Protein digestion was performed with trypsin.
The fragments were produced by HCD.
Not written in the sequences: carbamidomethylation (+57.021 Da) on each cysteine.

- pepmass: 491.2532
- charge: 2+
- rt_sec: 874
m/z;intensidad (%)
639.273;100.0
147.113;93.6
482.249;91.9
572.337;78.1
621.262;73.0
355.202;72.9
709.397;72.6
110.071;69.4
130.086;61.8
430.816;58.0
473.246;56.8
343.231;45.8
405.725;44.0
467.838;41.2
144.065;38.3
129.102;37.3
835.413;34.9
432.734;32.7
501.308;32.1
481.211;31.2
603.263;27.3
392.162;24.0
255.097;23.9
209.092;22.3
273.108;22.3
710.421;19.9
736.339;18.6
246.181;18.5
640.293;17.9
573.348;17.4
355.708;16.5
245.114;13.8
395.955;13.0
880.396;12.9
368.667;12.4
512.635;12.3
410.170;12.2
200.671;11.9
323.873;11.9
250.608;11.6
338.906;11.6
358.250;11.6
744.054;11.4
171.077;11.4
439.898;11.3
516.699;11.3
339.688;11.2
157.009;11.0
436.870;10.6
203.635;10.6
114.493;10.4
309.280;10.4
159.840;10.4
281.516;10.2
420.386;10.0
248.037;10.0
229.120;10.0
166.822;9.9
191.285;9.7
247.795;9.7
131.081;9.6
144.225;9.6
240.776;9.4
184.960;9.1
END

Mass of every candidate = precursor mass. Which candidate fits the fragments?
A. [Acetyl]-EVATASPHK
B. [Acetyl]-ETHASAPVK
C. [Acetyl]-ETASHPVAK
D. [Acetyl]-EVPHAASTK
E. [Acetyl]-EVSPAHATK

Chosen: B ([Acetyl]-ETHASAPVK). The b and y ion matches total 2 for A, 14 for B, 5 for C, 2 for D and 2 for E.

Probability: 0.99
Fragment matches: {"immonium H": 110.071, "y1-H2O": 129.102, "y1-NH3": 130.086, "a1": 144.065, "y1": 147.113, "a2": 245.114, "y2": 246.181, "b2-H2O": 255.097, "b2": 273.108, "y3": 343.231, "y7++": 355.202, "b7++": 368.667, "b3-H2O": 392.162, "y8++": 405.725, "b3": 410.170, "b4": 481.211, "precursor-H2O++": 482.249, "y5": 501.308, "y6": 572.337, "b6-H2O": 621.262, "b6": 639.273, "y7": 709.397, "b7": 736.339}